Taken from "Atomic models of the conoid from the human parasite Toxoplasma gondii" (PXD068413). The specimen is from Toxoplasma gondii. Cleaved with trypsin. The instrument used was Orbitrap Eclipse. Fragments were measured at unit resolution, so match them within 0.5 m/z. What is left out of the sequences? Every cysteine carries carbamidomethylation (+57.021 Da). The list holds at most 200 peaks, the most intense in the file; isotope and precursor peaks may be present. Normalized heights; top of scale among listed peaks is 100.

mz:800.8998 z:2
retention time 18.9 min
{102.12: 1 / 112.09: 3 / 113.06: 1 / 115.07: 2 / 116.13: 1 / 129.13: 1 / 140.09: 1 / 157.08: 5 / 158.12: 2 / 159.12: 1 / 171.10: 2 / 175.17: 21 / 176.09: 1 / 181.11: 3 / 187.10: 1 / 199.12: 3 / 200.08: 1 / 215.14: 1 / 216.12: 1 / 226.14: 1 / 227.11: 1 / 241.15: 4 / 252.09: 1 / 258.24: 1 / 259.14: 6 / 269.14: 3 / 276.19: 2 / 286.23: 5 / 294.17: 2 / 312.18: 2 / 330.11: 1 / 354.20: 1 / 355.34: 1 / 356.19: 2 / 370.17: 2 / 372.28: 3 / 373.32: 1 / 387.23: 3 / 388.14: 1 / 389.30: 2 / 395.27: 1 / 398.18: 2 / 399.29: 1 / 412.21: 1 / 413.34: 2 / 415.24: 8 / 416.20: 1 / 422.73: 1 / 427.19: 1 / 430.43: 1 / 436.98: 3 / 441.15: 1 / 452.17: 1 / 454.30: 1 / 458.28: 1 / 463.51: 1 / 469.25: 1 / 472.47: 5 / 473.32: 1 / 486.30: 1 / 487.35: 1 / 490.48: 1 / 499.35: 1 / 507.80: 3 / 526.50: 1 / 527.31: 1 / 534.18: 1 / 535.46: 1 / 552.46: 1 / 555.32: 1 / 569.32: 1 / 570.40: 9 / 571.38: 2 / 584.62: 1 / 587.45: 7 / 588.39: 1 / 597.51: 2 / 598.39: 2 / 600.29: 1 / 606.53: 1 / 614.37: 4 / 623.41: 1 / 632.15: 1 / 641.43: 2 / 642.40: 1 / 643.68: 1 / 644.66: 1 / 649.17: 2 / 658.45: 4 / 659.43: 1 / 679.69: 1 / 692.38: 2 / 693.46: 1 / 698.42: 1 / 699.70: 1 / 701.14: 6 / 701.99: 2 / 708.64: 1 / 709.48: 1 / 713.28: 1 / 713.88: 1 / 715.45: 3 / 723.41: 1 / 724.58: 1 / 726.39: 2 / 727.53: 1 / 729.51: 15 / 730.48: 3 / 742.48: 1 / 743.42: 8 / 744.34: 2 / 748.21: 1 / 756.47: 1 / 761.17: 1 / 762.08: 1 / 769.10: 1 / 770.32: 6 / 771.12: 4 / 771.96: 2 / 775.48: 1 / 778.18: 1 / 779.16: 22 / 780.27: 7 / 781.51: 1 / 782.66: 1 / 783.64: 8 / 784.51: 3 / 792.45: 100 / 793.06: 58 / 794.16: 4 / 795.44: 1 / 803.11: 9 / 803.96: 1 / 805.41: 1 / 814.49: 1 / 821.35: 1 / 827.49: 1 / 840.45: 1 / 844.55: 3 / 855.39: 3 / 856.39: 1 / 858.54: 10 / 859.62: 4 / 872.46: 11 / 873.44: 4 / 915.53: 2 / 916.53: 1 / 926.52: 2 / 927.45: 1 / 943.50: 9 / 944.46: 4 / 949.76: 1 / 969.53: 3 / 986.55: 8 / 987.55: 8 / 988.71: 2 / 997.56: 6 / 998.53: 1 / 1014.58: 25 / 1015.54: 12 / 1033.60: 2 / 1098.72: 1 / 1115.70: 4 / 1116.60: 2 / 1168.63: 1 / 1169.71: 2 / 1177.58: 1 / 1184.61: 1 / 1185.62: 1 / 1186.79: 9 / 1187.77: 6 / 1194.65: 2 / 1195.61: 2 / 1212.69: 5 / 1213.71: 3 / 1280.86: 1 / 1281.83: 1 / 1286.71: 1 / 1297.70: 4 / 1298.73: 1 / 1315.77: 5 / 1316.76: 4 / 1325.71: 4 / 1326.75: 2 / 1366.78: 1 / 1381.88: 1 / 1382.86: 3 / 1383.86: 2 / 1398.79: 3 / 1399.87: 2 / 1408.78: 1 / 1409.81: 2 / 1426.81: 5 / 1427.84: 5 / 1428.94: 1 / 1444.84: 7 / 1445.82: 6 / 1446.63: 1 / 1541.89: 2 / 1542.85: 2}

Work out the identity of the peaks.
- 1014.58: b9
- 175.17: y1
- 729.51: y7
- 1015.54: b9 isotope
- 872.46: b7
- 858.54: y8
- 943.50: b8
- 1186.79: y11
- 570.40: y5-NH3
- 986.55: a9
- 415.24: b3
- 743.42: b6
- 1444.84: y13
- 587.45: y5
- 259.14: y2-NH3
- 1187.77: y11 isotope
- 1445.82: y13 isotope
- 997.56: b9-NH3
- 1212.69: b11
- 1315.77: y12
- 286.23: b2
- 658.45: y6
- 873.44: b7 isotope
- 859.62: y8 isotope
- 614.37: b5
- 1325.71: b12
- 1115.70: y10
- 1316.76: y12 isotope
- 944.46: b8 isotope
- 730.48: y7 isotope
- 372.28: y3-NH3
- 1398.79: a13
- 855.39: b7-NH3
- 387.23: a3
- 269.14: b2-NH3
- 1213.71: b11 isotope
- 969.53: y9-H2O
- 715.45: a6
- 1326.75: b12 isotope
- 276.19: y2
- 1194.65: b11-H2O
- 926.52: b8-NH3
- 571.38: y5-NH3 isotope
- 641.43: y6-NH3
- 744.34: b6 isotope
- 1116.60: y10 isotope
- 998.53: b9-NH3 isotope
- 659.43: y6 isotope
- 373.32: y3-NH3 isotope
- 588.39: y5 isotope
- 927.45: b8-NH3 isotope
- 416.20: b3 isotope
- 642.40: y6-NH3 isotope
- 856.39: b7-NH3 isotope

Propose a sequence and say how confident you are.
* REEAQEEAAPTLTR (very high)

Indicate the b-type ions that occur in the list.
b2, b3, b5, b6, b7, b8, b9, b11 and b12.

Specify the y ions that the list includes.
y1, y2, y5, y6, y7, y8, y10, y11, y12 and y13.

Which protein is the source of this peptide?
Transmembrane protein (TGME49_311230, A0A125YPQ0), residues 4200 to 4213.